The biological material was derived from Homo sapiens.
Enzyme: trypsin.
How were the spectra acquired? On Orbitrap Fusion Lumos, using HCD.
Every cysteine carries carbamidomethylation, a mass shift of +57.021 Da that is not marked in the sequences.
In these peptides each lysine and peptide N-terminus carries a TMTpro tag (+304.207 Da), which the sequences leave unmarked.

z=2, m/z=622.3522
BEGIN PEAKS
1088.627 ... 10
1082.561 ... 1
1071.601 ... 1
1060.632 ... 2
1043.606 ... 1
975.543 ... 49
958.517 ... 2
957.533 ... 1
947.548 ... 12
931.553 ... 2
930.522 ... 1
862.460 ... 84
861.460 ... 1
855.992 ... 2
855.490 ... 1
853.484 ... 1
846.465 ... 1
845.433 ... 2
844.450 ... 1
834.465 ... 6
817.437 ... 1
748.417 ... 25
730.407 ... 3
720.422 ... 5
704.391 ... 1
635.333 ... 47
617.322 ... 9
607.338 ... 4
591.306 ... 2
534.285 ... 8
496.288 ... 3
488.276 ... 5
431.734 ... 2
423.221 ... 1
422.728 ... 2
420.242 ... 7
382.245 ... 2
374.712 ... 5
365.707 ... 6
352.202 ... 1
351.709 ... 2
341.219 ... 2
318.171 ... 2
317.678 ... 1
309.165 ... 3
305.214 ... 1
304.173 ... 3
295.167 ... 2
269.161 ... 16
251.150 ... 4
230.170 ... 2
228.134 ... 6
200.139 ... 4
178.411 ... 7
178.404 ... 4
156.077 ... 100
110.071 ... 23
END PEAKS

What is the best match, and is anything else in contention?
DNTINLIH
Estimated confidence: 99%

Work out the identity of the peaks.
156.077: y1+ | 269.161: y2+ | 382.245: y3+ | 496.288: y4+ | 420.242: b1+ | 534.285: b2+ | 635.333: b3+ | 748.417: b4+ | 862.460: b5+ | 975.543: b6+ | 1088.627: b7+ | 251.150: y2-H2O+ | 617.322: b3-H2O+ | 730.407: b4-H2O+ | 844.450: b5-H2O+ | 845.433: b5-NH3+ | 957.533: b6-H2O+ | 958.517: b6-NH3+ | 1071.601: b7-NH3+ | 607.338: a3+ | 720.422: a4+ | 834.465: a5+ | 947.548: a6+ | 1060.632: a7+ | 200.139: int IN-CO | 228.134: int IN | 341.219: int INL | 110.071: immonium H | 305.214: intact tag

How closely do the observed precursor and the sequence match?
Theory gives m/z 622.3519; the error is then +0.4 ppm.